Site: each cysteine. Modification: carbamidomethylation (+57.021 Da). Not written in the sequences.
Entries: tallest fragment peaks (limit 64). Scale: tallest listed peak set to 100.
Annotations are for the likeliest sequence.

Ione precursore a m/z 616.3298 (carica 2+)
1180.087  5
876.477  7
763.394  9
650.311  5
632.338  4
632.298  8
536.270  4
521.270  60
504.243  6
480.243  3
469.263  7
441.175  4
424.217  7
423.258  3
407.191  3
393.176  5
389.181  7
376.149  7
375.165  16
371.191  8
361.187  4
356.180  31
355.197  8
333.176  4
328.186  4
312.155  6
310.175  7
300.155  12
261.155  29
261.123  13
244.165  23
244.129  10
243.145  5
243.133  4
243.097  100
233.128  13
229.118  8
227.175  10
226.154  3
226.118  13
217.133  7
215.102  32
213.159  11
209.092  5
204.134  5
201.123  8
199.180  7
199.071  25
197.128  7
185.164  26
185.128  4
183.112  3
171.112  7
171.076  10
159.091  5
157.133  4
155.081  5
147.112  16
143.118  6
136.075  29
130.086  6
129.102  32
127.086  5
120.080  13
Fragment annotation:
147.112	y_1 +K
261.155	y_2 +N
424.217	y_3 +Y
521.270	y_4 +P
650.311	y_5 +E
763.394	y_6 +L
876.477	y_7 +L
243.097	b_2 +(+26)-TD
356.180	b_3 +L
469.263	b_4 +L
129.102	y_1-H2O
130.086	y_1-NH3
243.145	y_2-H2O
244.129	y_2-NH3
407.191	y_3-NH3
504.243	y_4-NH3
632.298	y_5-H2O
215.102	a_2
328.186	a_3
199.180	LL-CO internal
201.123	DL-CO internal
227.175	LL internal
229.118	DL internal
233.128	PY-CO internal
243.133	LE internal
261.123	PY internal
375.165	PYN internal
136.075	immonium Y
Rank 1: (+26)-TDLLLEPYNK
Assignment confidence: probable, 85%
Modifications: an acetaldehyde adduct on the N-terminus
Monoisotopic mass: 1230.6496 Da
Explained intensity: 64%
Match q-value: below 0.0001
Source protein: Myosin-9 (MYH9, P35579)
Position in protein: 290-299

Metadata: Derived from Homo sapiens. Experimental condition: strain: OCI-AML5; material: cells. Protein digestion was performed with trypsin. MS/MS on Q Exactive HF, fragmentation by HCD.